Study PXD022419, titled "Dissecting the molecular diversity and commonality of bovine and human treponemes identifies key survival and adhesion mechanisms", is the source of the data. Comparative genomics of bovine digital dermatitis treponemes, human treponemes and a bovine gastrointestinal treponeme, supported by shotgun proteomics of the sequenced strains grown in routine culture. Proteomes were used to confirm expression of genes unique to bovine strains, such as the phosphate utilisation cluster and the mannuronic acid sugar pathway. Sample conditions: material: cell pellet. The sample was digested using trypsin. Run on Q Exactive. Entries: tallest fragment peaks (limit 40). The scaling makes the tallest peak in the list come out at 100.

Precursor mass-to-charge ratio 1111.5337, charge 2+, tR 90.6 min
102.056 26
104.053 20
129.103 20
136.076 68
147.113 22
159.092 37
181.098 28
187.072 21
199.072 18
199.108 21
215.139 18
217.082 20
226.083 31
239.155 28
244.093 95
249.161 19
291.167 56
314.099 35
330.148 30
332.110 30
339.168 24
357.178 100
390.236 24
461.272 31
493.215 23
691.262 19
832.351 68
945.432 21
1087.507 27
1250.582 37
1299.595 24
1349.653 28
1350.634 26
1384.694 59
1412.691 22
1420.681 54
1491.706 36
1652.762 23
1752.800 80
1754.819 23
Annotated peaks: y7 (832.35) | y8 (945.43) | y10 (1087.51) | y11 (1250.58) | y12 (1349.65) | y13 (1420.68) | y14 (1491.71) | y16 (1752.80) | b2 (244.09) | b3 (357.18) | b2-18 (226.08) | b3-18 (339.17) | int PT-18 (181.10) | int PT (199.11) | int IT (215.14) | int PTM (330.15) | int PTMY (493.22) | M immonium (104.05) | Y immonium (136.08)
Peptide call: QDLITC[Carbamidomethyl]AAVYAALPTMYIEG with a sodium ion in place of a proton (+21.982 Da) (unlocalised)
Match probability: 90%
Next best: none found